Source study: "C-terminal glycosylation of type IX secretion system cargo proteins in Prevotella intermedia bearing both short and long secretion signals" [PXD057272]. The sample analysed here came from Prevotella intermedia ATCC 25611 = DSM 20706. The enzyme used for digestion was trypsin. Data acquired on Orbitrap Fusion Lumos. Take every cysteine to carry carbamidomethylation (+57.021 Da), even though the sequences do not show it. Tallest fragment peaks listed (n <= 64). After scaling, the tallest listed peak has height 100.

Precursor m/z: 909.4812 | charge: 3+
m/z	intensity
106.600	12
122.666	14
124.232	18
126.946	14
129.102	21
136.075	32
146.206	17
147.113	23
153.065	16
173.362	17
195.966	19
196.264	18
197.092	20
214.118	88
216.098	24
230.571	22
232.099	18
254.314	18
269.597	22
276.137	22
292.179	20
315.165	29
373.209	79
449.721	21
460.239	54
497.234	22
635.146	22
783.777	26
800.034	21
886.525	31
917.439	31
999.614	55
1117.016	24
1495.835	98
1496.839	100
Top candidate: VNTPGSVSDM[+15.9949]KVPENGVLTVLISPEK
Match probability: 0.90
Intensity explained: 61%
Backbone bonds with an ion: 8 of 25
Order not shown by the fragments: V1-N2, P4-V12, P13-V17, T19-I22, P24-E25
Explained peaks:
129.10,y1-H2O
147.11,y1
197.09,b2-NH3
214.12,b2
216.10,internal NT
276.14,internal M[+15.9949]K
315.17,b3
373.21,y3
460.24,y4
497.23,internal PENGV
886.53,y8
999.61,y9
1495.84,y14
1496.84,y14 M+1